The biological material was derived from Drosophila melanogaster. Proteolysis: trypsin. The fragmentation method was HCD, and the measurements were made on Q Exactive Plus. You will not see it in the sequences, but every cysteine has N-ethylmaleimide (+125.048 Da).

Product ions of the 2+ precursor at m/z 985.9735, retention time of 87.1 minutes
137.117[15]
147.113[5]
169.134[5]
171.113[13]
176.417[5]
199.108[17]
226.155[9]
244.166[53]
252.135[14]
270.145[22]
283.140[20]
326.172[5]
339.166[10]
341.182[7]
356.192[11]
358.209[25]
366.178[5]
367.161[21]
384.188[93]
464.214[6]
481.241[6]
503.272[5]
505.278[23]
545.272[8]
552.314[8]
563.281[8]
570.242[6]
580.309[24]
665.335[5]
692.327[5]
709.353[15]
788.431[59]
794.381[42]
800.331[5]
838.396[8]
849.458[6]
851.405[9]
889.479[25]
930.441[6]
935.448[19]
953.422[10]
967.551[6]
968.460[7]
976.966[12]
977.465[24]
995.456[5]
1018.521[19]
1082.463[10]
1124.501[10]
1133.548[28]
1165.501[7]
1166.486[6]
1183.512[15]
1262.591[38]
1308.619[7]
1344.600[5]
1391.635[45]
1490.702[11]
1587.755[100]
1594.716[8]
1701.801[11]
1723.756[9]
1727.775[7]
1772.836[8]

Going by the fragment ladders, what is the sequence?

The precursor has m/z 985.9735 and charge 2+, which gives a neutral mass of 1969.932 Da.

From the C-terminus, the y series, with water plus one proton (19.018) as its origin:
y1 147.113: +128.095 = K
y2 244.166: +97.053 = P
y3 358.209: +114.043 = N
y4 505.278: +147.069 = F
y? 788.431: +283.153 = a stretch that the mass alone does not identify
y? 889.479: +101.048 = T
y? 1018.521: +129.042 = E
y? 1133.548: +115.027 = D
y? 1262.591: +129.043 = E
y? 1391.635: +129.044 = E
y? 1490.702: +99.067 = V
y? 1587.755: +97.053 = P
y? 1701.801: +114.046 = N
y? 1772.836: +71.035 = A
From: last y ion; to: whole peptide (MH+); difference: 198.10 = a gap that could be P + T

b series from the N-terminal end, starting value H+ (1.007):
b2 199.108: +198.101 = a gap that could be P + T
b3 270.145: +71.037 = A
b4 384.188: +114.043 = N
b5 481.241: +97.053 = P
b6 580.309: +99.068 = V
b7 709.353: +129.044 = E
b8 838.396: +129.043 = E
b9 953.422: +115.026 = D
b10 1082.463: +129.041 = E
b11 1183.512: +101.049 = T
b? 1727.775: +544.263 = a stretch that the mass alone does not identify
Remainder from the last b ion to MH+ minus water: 225.15 = a gap that could be K + P

Partial sequence: [198.101]ANPVEEDET[283.153]FNPK.

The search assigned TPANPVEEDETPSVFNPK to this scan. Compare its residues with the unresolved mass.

Gap 198.101 -> TP (198.100)
Gap 283.153 -> PSV (283.153)
The peptide's calculated mass is 1969.927 Da.

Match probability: 0.99
Peak assignments:
  1587.755 y14
  384.188 b4
  788.431 y7
  244.166 y2
  1391.635 y12
  794.381 y14^2+
  1262.591 y11
  1133.548 y10
  358.209 y3
  889.479 y8
  580.309 b6
  977.465 parent-17^2+
  505.278 y4
  270.145 b3
  367.161 b4-17
  283.140 PAN internal
  1018.521 y9
  935.448 y17^2+
  199.108 b2
  709.353 b7
  1183.512 b11
  252.135 b3-18
  171.113 a2
  976.966 parent-18^2+
  1701.801 y15
  356.192 a4
  1490.702 y13
  953.422 b9
  1082.463 b10
  851.405 y15^2+
  226.155 y2-18
  563.281 b6-17
  545.272 PSVFN internal
  1772.836 y16
  838.396 b8
  552.314 a6
  1165.501 b11-18
  341.182 y3-17
  1727.775 b16
  481.241 b5
  464.214 b5-17
  1166.486 b11-17
  570.242 PVEED internal
  366.178 b4-18
  326.172 PVE internal
  147.113 y1
  692.327 b7-17